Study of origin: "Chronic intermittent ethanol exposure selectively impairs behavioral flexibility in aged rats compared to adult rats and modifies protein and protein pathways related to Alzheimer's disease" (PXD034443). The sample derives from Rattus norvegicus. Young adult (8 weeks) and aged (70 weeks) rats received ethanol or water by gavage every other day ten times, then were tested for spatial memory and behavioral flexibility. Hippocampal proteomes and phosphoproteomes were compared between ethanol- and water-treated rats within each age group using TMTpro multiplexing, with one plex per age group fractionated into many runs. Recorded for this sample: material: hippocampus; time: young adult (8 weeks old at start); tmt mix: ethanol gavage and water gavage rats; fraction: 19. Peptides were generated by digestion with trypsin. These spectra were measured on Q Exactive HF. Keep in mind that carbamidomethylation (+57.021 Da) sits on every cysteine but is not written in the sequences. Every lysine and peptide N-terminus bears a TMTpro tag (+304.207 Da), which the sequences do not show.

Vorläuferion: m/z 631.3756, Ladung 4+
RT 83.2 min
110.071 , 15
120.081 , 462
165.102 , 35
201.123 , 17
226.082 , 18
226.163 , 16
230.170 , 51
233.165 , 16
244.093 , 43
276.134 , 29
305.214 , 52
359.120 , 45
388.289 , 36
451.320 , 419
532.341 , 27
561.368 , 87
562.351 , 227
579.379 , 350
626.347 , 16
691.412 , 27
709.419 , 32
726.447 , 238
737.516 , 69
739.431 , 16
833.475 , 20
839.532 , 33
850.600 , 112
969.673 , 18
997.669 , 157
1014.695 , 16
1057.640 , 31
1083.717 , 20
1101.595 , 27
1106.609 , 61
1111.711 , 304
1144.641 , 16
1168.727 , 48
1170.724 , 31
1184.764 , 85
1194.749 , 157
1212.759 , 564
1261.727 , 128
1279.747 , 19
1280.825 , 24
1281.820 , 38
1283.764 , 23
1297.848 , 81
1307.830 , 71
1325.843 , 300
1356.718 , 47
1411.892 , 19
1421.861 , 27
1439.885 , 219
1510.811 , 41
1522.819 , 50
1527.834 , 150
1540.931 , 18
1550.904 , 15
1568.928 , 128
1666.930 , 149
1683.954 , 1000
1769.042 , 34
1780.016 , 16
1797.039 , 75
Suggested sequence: KLFNTLNEDLFQK
How sure: 0.99
PTMs: only the fixed ones
Molecular formula: C98[13C]21H191N21[15N]6O31
Calculated monoisotopic mass: 2521.4726 Da
Share of listed intensity explained: 85%
Bond coverage: 12 of 12
Protein: Heat shock 70 kDa protein 13 (Hspa13, O35162)
Position in protein: 368-380
Protein's organism: Rattus norvegicus
Order not fixed by the main ion series: none
Fragment matches:
immonium F 120.081
internal-NE-H2O 226.082
y1²⁺ 226.163
internal-NE 244.093
internal-FQ 276.134
cleaved tag 305.214
internal-NED 359.120
y1 451.320
y2-H2O 561.368
y2-NH3 562.351
y2 579.379
y3-NH3 709.419
y3 726.447
b1 737.516
b9-H2O²⁺ 833.475
y4 839.532
b2 850.600
a3 969.673
b3 997.669
a4 1083.717
b4 1111.711
a5 1184.764
b5-H2O 1194.749
b5 1212.759
a6 1297.848
b6-H2O 1307.830
b6 1325.843
a7 1411.892
b7 1439.885
a8 1540.931
b8-H2O 1550.904
b8 1568.928
b9-NH3 1666.930
b9 1683.954
a10 1769.042
b10-NH3 1780.016
b10 1797.039